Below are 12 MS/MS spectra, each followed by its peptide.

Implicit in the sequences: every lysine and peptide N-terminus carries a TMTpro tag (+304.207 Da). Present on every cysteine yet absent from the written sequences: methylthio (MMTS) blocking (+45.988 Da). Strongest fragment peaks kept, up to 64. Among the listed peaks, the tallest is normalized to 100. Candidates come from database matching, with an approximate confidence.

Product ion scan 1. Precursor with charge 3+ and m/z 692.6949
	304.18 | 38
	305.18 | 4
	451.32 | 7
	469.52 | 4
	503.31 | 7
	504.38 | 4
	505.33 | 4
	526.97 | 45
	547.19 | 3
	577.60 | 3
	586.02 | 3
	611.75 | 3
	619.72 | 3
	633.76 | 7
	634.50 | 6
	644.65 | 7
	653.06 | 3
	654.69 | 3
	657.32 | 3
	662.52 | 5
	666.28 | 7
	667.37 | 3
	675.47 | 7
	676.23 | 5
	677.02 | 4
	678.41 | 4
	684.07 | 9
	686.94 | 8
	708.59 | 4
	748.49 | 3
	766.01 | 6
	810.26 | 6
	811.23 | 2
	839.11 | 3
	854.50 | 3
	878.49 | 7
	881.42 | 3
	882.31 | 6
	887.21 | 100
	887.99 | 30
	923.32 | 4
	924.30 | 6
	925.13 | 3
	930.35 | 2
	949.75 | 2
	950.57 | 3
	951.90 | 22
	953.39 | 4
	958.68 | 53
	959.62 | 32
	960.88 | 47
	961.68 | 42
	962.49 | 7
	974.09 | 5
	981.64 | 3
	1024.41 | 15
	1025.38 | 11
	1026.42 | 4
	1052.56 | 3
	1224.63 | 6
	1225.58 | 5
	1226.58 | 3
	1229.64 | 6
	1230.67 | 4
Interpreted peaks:
y2+ +ER	304.18
y4+ +QD	547.19
y6+ +CN	810.26
y7+ +I	923.32
y8+ +T	1024.41
b4+	1052.56
b4++	526.97
b7++ +TIC	708.59
b10++ +NQD	887.21
b11++ +E	951.90
y6+ M+1	811.23
y8+ M+1	1025.38
Candidate sequences:
1. SIKDTICNQDER, 0.99

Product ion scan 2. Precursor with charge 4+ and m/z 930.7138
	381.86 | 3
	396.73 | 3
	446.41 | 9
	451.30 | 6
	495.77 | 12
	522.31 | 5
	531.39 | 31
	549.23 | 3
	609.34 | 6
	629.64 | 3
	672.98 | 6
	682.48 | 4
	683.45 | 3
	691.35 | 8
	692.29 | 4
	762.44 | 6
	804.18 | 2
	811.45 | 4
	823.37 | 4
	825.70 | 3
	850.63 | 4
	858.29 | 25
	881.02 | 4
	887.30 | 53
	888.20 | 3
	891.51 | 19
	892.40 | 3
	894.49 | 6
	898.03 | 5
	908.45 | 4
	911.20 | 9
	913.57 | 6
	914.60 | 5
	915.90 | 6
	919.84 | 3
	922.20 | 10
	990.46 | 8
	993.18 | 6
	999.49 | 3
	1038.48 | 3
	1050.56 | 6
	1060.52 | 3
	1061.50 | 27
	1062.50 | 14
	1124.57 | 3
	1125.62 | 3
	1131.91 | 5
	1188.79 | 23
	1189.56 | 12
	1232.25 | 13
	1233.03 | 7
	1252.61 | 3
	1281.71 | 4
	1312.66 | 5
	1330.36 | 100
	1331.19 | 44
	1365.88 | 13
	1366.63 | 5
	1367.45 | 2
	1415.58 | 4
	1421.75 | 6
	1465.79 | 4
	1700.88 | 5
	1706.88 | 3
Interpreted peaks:
y1+ +K	451.30
y4++ +PED	396.73
y18++	1188.79
y19++ +S	1232.25
y20++ +V	1281.71
y21++ +P	1330.36
y21+++	887.30
y22++ +A	1365.88
b4+	691.35
b5+ +A	762.44
b6+ +E	891.51
b6++	446.41
b7+ +V	990.46
b7++	495.77
b8+ +A	1061.50
b8++	531.39
y22+++ or y13++	911.20
b4+ M+1	692.29
b6+ M+1	892.40
b8+ M+1	1062.50
Candidate sequences:
1. VSAEAEVAPVSPEVTQEVVEEHCASPEDK, 0.90

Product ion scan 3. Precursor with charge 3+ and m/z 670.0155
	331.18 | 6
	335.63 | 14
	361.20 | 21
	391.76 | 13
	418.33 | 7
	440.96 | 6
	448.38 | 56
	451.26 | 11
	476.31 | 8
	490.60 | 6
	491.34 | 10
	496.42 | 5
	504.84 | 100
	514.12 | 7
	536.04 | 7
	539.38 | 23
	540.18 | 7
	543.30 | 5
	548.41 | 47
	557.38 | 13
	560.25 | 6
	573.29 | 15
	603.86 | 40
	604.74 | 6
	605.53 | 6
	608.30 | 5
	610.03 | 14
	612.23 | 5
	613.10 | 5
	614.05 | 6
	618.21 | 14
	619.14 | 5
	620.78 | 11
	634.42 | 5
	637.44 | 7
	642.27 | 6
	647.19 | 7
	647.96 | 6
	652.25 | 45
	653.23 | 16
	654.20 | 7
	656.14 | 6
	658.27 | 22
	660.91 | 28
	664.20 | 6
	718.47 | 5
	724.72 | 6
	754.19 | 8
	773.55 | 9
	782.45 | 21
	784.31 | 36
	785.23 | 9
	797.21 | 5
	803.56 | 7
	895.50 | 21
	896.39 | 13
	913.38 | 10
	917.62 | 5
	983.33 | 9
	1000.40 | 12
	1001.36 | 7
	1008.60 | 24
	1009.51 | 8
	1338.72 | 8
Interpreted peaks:
y3+ +GER	361.20
y4+ +D	476.31
y5+ +P	573.29
y6++ +P	335.63
y7+ +N	784.31
y8+ +E	913.38
y9+ +S	1000.40
y10++ +L	557.38
y11++ +L	614.05
b2+ +SV	491.34
b4+ +YQ	782.45
b4++	391.76
b5+ +L	895.50
b6+ +L	1008.60
b6++	504.84
b7++ +S	548.41
b9+ +EN	1338.72
b10++ +P	718.47
b14++	917.62
y6-H2O+	652.25
b7-H2O++	539.38
b8-H2O++	603.86
b9-H2O++	660.91
b5++ or y8-H2O++	448.38
y7+ M+1	785.23
b5+ M+1	896.39
y9+ M+1	1001.36
b6+ M+1	1009.51
Candidate sequences:
1. SVYQLLSENPPDGER, 0.99

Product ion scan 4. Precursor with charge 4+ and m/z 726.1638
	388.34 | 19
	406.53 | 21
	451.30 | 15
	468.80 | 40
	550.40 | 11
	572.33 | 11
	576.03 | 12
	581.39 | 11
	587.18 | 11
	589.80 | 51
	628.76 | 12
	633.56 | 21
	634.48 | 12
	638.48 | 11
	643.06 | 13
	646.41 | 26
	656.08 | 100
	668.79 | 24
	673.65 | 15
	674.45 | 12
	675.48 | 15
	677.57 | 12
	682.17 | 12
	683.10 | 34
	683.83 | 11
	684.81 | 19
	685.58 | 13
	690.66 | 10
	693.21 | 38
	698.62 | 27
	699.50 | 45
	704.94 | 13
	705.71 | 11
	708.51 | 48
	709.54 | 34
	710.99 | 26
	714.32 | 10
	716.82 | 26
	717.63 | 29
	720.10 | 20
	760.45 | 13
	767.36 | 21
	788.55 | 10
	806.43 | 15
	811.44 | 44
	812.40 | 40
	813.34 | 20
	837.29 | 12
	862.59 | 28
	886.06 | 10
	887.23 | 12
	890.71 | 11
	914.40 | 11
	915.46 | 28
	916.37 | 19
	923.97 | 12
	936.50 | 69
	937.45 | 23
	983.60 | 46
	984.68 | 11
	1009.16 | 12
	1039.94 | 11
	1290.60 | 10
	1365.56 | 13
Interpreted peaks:
y1+ +K	451.30
y3+ +EQ	708.51
y5+ +PM	936.50
y5++	468.80
y9++	862.59
b7++	589.80
b8++ +L	646.41
b9++ +E	710.99
b10++ +L	767.36
b11++ +K	983.60
b4-NH3+ or y8++	806.43
y5+ M+1	937.45
Candidate sequences:
1. DFQQQQVLELKPMEQK, 0.90

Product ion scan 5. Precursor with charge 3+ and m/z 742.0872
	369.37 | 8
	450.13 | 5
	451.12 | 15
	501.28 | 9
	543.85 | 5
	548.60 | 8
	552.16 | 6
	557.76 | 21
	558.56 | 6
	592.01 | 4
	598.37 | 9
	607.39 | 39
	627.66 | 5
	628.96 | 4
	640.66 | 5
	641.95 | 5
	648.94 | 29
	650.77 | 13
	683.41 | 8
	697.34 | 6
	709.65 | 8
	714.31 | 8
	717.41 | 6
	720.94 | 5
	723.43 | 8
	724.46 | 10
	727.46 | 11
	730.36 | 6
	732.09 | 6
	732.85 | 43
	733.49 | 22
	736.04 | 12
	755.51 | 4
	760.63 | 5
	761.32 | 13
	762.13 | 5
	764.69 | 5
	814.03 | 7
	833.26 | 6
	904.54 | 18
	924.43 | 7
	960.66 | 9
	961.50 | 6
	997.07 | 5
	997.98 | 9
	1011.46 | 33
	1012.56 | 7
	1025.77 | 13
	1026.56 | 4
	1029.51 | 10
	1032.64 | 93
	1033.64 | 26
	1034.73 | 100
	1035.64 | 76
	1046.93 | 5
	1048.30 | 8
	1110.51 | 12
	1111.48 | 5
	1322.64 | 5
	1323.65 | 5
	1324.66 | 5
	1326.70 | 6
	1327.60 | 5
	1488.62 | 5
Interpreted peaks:
y7+	761.32
y8+ +Y	924.43
y9+ +S	1011.46
y10+ +V	1110.51
b1++ +K	369.37
b2++ +Y	451.12
b3++ +T	501.28
b4++ +L	557.76
b5++ +V	607.39
b6++ +S	650.77
b7++ +Y	732.85
b11++	904.54
b13++ +LE	1025.77
b7-H2O++	723.43
a1+	709.65
y7+ M+1	762.13
y9+ M+1	1012.56
y10+ M+1	1111.48
Candidate sequences:
1. KYTLVSYGTGELER, 0.99

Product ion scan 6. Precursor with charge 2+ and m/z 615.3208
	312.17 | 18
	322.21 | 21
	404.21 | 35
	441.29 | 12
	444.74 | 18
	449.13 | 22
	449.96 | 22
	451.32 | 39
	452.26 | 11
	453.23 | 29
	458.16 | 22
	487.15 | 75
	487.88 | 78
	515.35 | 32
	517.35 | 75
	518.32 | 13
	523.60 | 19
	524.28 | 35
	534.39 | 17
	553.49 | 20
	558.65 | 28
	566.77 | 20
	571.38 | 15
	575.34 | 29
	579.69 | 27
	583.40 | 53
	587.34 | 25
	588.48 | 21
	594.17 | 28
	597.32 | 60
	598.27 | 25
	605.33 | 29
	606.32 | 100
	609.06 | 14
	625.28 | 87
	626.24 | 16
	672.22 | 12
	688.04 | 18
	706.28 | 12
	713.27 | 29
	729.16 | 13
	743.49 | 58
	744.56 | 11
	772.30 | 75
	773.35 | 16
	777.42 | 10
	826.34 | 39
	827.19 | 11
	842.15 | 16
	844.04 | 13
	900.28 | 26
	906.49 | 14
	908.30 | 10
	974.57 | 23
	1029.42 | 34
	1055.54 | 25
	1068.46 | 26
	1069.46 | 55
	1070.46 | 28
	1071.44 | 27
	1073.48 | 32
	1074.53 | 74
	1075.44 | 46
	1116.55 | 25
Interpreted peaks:
y3+ +YCR	487.15
y5+ +PE	713.27
y6+ +I	826.34
b1+ +V	404.21
b2+ +I	517.35
b4+ +PE	743.49
b5+ +Y	906.49
b6+ +C	1055.54
p-H2O++	606.32
b2+ M+1	518.32
b4+ M+1	744.56
y6+ M+1	827.19
Candidate sequences:
1. VIPEYCR, 0.95

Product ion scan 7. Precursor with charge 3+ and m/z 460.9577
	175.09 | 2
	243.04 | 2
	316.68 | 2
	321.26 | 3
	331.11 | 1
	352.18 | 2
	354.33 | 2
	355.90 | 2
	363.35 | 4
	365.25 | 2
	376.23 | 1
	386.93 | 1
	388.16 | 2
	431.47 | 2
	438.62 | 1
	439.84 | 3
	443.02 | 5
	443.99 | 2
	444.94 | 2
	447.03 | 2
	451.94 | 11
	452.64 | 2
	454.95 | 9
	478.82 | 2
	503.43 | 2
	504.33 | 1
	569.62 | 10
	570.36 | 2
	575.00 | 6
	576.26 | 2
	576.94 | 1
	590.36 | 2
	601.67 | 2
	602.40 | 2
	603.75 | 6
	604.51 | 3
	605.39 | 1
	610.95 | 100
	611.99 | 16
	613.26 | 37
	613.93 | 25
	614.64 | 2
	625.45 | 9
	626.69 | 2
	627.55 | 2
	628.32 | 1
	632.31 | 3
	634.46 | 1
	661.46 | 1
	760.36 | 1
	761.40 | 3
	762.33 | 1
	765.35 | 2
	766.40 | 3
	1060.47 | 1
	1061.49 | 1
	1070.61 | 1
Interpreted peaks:
y1+ +R	175.09
b2+ +AA	447.03
b5+ +GAG	632.31
b8++ +AAK	603.75
p-H2O+++	454.95
Candidate sequences:
1. AAGAGAAKR, 0.90

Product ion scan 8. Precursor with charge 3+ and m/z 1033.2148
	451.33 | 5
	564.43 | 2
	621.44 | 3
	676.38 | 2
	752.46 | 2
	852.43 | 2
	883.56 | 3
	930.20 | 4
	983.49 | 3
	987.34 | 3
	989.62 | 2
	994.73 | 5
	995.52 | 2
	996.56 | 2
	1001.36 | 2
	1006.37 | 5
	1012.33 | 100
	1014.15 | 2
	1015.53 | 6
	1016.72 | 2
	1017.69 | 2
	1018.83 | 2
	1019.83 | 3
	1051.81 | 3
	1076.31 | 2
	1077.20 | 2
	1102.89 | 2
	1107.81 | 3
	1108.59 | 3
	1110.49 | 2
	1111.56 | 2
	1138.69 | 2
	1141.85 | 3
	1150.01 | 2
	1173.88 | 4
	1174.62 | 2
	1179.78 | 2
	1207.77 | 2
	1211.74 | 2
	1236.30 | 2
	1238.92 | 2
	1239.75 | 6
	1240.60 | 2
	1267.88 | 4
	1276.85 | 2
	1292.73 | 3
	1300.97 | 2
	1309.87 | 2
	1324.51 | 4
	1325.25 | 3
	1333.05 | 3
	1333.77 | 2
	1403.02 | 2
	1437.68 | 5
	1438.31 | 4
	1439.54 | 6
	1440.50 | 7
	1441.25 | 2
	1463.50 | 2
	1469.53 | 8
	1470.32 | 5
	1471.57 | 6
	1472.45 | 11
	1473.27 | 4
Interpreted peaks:
y1+ +K	451.33
y3+ +GL	621.44
y4+ +M	752.46
y5+ +M	883.56
y10+	1437.68
y14++	930.20
y15++ +E	994.73
b16++	1051.81
b18++ +IM	1173.88
y9-NH3+	1292.73
Candidate sequences:
1. EIEM(+15.99)ASEERPPAQALEIMMGLK, 0.99

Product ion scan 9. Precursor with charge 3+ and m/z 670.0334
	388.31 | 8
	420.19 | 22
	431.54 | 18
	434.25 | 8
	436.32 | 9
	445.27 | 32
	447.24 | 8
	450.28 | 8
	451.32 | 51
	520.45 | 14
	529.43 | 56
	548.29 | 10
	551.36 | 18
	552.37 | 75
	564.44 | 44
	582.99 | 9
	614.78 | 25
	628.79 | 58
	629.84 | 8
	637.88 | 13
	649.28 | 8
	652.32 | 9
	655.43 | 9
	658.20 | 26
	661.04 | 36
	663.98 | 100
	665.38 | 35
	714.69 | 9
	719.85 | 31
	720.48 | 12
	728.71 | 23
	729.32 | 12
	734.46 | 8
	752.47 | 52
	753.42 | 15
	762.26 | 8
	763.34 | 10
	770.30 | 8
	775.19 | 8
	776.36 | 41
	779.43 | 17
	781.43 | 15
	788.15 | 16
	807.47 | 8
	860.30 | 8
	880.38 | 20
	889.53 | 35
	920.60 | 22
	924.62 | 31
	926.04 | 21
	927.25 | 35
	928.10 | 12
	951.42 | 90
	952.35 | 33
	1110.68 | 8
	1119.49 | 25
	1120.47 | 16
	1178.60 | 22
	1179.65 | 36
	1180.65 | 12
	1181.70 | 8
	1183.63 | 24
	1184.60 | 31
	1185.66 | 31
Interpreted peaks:
y1+ +K	451.32
y2+ +T	552.37
y3+ +L	665.38
y4+ +S	752.47
y5+ +H	889.53
y5++	445.27
y7++ +PA	529.43
y12++	788.15
b1+ +E	434.25
b4+ +CPT	781.43
b5+ +V	880.38
b6+ +A	951.42
b8+ +PA	1119.49
b9++ +H	628.79
b11++ +SL	728.71
y4-H2O+	734.46
y8-H2O+	1110.68
b4-H2O+	763.34
b8-H2O++	551.36
b11-H2O++	719.85
b12-H2O++	770.30
a3+	652.32
p-H2O+++	663.98
y4+ M+1	753.42
b6+ M+1	952.35
b8+ M+1	1120.47
Candidate sequences:
1. ECPTVAPAHSLTK, 0.99

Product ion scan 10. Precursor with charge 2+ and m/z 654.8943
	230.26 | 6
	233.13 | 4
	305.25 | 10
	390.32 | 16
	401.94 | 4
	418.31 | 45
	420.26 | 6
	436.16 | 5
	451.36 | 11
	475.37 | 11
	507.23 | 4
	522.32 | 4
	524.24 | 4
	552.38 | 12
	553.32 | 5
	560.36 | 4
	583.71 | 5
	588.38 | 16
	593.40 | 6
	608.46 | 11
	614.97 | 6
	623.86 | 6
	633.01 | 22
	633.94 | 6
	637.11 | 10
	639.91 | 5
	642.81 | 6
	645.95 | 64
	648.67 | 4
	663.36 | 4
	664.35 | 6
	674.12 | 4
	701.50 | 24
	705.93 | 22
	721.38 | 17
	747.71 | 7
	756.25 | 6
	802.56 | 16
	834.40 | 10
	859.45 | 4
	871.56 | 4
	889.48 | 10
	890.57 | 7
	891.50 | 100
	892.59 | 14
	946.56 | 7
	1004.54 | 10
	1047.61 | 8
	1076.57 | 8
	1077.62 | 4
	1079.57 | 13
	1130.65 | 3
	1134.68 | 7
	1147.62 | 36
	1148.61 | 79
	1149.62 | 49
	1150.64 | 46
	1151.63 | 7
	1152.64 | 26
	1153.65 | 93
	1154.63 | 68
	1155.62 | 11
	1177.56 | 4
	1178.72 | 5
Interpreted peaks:
y4+	420.26
y5+ +S	507.23
y6+ +T	608.46
y7+ +L	721.38
y8+ +L	834.40
y9+ +G	891.50
b1+ +I	418.31
b2+ +G	475.37
b3+ +L	588.38
b4+ +L	701.50
b5+ +T	802.56
b6+ +S	889.48
b7+ +G	946.56
b8+ +T	1047.61
b9+ +S	1134.68
b6-H2O+	871.56
a1+	390.32
a3+	560.36
p-H2O++	645.95
y9+ M+1	892.59
Candidate sequences:
1. IGLLTSGTSR, 0.99

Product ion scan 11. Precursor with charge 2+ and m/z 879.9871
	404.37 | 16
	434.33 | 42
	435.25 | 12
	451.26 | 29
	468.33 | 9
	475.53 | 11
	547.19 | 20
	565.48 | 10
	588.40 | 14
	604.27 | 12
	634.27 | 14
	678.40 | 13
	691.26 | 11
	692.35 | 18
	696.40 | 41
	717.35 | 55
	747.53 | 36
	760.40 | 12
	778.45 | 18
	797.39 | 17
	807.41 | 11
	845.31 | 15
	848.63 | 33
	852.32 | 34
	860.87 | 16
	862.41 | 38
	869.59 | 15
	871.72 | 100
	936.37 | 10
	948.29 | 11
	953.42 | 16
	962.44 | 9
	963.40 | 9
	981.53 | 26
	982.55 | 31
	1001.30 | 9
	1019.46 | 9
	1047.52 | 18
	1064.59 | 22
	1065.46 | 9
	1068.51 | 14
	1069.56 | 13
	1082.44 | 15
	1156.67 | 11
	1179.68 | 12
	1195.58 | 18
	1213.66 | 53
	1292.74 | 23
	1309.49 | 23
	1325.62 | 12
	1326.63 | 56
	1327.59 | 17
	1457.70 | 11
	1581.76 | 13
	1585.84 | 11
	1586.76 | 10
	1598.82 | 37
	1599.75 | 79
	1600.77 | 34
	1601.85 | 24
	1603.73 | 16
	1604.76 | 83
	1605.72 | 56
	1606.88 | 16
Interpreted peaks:
y7+	797.39
y9+ +PS	981.53
y10+ +S	1068.51
y13+ +LGS	1325.62
b1+ +E	434.33
b2+ +L	547.19
b3+ +G	604.27
b4+ +S	691.26
b5+ +S	778.45
b7+ +PS	962.44
b8+ +G	1019.46
y12-NH3+	1195.58
b5-H2O+	760.40
b11-NH3+	1326.63
b1+ M+1	435.25
b11-NH3+ M+1	1327.59
Candidate sequences:
1. ELGSSPSGPLNIQR, 0.99

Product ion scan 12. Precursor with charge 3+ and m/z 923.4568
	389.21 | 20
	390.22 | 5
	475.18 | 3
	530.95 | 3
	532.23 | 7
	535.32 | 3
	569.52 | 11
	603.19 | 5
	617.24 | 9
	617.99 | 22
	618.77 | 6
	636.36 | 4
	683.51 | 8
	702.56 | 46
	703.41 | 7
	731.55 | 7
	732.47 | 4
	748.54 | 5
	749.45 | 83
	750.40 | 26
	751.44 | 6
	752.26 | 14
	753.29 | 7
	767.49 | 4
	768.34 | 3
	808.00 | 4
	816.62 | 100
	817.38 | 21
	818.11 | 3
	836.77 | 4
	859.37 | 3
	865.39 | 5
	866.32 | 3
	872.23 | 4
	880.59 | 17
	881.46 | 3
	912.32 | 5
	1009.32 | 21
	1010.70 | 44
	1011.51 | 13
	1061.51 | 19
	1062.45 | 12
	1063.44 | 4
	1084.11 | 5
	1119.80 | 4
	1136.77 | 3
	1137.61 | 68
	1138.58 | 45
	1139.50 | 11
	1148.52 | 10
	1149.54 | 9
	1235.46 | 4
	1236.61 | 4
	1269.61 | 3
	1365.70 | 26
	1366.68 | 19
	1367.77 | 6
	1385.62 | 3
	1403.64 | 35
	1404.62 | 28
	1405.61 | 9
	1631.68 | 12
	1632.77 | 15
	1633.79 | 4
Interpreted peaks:
y4+	475.18
y5+ +G	532.23
y6+ +A	603.19
y7+ +C	752.26
y8+ +I	865.39
y10+ +PV	1061.51
y11+ +S	1148.52
y12+ +S	1235.46
y14+ +PA	1403.64
y14++	702.56
y16+ +PM	1631.68
y16++	816.62
y17++ +Q	880.59
y19++ +PY	1010.70
b2+ +VM	535.32
b3+ +T	636.36
b4+ +I	749.45
b7+ +PYQ	1137.61
b7++	569.52
b9+ +PM	1365.70
b11++ +PA	767.49
b16++	1009.32
y14-H2O+	1385.62
b8++ or y12++	617.99
b4+ M+1	750.40
y7+ M+1	753.29
y8+ M+1	866.32
y10+ M+1	1062.45
b7+ M+1	1138.58
y11+ M+1	1149.54
b9+ M+1	1366.68
y14+ M+1	1404.62
Candidate sequences:
1. VMTIPYQPMPASSPVICAGGQDR, 0.99

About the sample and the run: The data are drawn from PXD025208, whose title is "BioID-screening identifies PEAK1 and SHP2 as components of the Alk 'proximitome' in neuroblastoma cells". The sample was sourced from Homo sapiens. The sample: strain: neuroblastoma cell line expressing inducible ALK-BirA*; material: cells; extract: streptavidin pull-down of biotinylated proteins. Digestion of the proteins employed trypsin. Instrument: Orbitrap Fusion Lumos (fragmentation by CID). Fragment m/z values are accurate only to about 0.5.